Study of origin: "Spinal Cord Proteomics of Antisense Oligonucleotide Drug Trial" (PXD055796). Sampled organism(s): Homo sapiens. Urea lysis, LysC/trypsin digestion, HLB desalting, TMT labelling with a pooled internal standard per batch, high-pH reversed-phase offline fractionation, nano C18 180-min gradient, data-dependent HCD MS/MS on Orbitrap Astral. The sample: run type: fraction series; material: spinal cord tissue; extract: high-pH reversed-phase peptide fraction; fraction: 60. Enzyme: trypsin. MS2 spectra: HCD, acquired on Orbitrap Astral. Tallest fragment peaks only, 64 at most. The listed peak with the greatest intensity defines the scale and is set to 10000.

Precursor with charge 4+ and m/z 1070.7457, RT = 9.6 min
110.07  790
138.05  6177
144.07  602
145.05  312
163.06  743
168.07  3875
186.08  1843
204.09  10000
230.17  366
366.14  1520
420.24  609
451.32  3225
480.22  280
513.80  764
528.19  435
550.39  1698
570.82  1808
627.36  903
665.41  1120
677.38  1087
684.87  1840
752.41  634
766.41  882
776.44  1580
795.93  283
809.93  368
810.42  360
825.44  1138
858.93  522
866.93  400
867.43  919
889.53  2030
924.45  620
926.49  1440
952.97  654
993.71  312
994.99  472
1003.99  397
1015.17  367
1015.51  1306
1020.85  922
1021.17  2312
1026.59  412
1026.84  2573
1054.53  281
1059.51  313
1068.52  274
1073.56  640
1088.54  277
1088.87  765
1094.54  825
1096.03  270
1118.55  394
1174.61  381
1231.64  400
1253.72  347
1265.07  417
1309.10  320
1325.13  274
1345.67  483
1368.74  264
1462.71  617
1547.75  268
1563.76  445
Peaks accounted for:
451.32: y_1 +K[TMTpro]
550.39: y_2 +V
665.41: y_3 +D
825.44: y_4 +C[Carbamidomethyl]
926.49: y_5 +T
1073.56: y_6 +F
1174.61: y_7 +T
1231.64: y_8 +G
1345.67: y_9 +N
1547.75: y_11 +SD
420.24: b_1 +[TMTpro]-D
677.38: b_4 +GSI
776.44: b_5 +V
889.53: b_6 +I
1026.59: b_7 +H
513.80: b_7²⁺
570.82: b_8²⁺ +N
1253.72: b_9 +L
627.36: b_9²⁺
1368.74: b_10 +D
684.87: b_10²⁺
766.41: b_11²⁺ +Y
809.93: b_12²⁺ +S
867.43: b_13²⁺ +D
924.45: b_14²⁺ +N
952.97: b_15²⁺ +G
1265.07: b_20²⁺
994.99: b_16-NH3²⁺
1068.52: b_17-NH3²⁺
1118.55: b_18-H2O²⁺
138.05: HexNAc fragment
144.07: HexNAc fragment
168.07: HexNAc-2H2O
186.08: HexNAc-H2O
204.09: HexNAc
366.14: HexHexNAc
528.19: Hex2HexNAc
1026.84: Y0³⁺
1094.54: Y1³⁺
480.22: internal HNLD
110.07: H immonium
Rank 1: [TMTpro]-DGSIVIHNLDYSDNGTFTC[Carbamidomethyl]DVK[TMTpro] carrying about 1200 Da of N-glycan of unsettled composition, taking the precursor as the M+1 isotope peak, 90%